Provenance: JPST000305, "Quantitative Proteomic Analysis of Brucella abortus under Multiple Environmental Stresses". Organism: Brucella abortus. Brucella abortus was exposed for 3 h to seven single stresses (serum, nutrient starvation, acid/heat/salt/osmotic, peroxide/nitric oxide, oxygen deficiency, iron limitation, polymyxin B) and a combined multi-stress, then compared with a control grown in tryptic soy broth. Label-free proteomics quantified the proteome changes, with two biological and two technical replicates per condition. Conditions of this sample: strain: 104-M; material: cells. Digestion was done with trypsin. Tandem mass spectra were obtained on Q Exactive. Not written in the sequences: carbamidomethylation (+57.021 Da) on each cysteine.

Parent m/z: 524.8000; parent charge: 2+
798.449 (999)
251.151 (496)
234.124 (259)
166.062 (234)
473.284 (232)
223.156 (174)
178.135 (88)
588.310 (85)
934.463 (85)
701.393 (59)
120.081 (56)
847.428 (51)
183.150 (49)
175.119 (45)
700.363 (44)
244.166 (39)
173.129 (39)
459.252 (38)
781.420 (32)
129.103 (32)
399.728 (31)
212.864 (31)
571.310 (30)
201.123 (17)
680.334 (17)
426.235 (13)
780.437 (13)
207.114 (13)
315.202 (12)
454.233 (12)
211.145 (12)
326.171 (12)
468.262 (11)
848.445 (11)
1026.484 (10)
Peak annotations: y8 = 798.449, b2 = 251.151, y5 = 473.284, a2 = 223.156, y6 = 588.310, y7 = 701.393, int(PI-CO) = 183.150, y1 = 175.119, y9-H2O++ = 459.252, y8-NH3 = 781.420, y8++ = 399.728, y8-H2O = 780.437, int(PIDGA) = 454.233, int(PI) = 211.145, int(PID) = 326.171, y9++ = 468.262
Suggested sequence: LHPIDGALGR - firm, 99%
Theoretical neutral mass: 1047.5825 Da | Precursor mass error: +2.8 ppm | Explained intensity: 68% | Bond coverage: 6 of 9 | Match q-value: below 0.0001 | Source protein: L-threonine aldolase (BruAb2_0052, Q57A31) | Precursor neutral mass: 1047.585 Da
Likely also present: ISFEQQAPK/2 at m/z 524.28, with b2 = 201.123, y2 = 244.166, y3 = 315.202, y6 = 700.363, y7 = 847.428, y8 = 934.463